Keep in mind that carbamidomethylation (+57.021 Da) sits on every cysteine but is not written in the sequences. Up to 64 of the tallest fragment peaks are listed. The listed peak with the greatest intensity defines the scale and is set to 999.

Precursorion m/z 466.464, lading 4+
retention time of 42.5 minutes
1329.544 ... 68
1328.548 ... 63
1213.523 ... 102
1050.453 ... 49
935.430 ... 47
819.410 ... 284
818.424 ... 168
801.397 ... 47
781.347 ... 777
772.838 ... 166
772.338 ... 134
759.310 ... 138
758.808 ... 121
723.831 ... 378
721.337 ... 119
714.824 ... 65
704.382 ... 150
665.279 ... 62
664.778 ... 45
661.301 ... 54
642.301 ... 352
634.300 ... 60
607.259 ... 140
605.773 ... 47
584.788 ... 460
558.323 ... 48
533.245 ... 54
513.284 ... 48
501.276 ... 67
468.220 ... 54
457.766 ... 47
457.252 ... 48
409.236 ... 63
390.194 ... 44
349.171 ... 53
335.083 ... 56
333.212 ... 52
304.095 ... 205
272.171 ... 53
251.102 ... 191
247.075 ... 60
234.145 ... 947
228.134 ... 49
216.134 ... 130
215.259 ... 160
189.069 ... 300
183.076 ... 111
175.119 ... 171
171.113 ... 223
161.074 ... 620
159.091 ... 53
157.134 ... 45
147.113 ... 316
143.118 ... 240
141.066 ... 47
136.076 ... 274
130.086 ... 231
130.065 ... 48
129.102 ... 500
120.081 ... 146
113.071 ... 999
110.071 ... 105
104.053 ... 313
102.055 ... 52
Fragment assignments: y1 147.113; y2 234.145; y3 349.171; y6 634.300; y7 721.337; y11++ 584.788; y11+++ 390.194; y12++ 642.301; y13++ 723.831; y14++ 781.347; b2 171.113; y1-H2O 129.102; y1-NH3 130.086; y2-H2O 216.134; y13-H2O++ 714.824; y14-H2O++ 772.338; y14-NH3++ 772.838; a2 143.118; GM-CO internal 161.074; GM internal 189.069; MD internal 247.075; GMD internal 304.095; Imm-M 104.053; Imm-H 110.071; Imm-Y 136.076
Candidates:
1. LGMDYDGRPHSGLDDSK: very strong, 99%
Monoisotopic mass: 1861.8265 Da | Share of listed intensity explained: 62% | Bonds covered: 10 of 16 | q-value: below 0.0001 | Organism: Mus musculus | Neutral mass: 1861.827 Da | Order not fixed by the main ion series: L1-G2, G7-H10, G12-D14

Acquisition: Sampled organism(s): Mus musculus. Conditions of this sample: strain: mHippoE-2; material: hippocampal cell line lysate; extract: RNA pulldown, streptavidin-agarose, biotin elution. The protease used was trypsin. MS instrument: Q Exactive HF.